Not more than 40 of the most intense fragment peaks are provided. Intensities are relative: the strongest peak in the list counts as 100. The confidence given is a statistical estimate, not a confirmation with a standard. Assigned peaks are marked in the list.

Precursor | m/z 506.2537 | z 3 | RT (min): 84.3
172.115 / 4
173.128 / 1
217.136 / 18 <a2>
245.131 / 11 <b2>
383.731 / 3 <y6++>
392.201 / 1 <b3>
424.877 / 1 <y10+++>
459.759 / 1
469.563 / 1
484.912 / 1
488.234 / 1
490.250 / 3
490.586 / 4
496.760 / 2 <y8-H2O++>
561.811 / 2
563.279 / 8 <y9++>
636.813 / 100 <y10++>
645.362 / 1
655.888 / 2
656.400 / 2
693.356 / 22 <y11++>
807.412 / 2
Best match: MLFDEDILEHVR
How sure: 90%
Runners-up: none
Mods: none
Chemical formula: C67H105N17O21S
Precursor error: +0.1 ppm
Backbone bonds with an ion: 4 of 11
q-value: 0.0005
Observed mass: 1515.739 Da
Order not shown by the fragments: D4-D6, I7-R12

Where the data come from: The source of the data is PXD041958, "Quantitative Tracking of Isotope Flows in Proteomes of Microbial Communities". Conditions of this sample: organism: acid mine drainage microbial community; material: biofilm; time: time point 0; setting: laboratory bioreactor, 40 °C, aerobic. The digesting enzyme was trypsin. Instrument and fragmentation method: LTQ Orbitrap Velos, CID.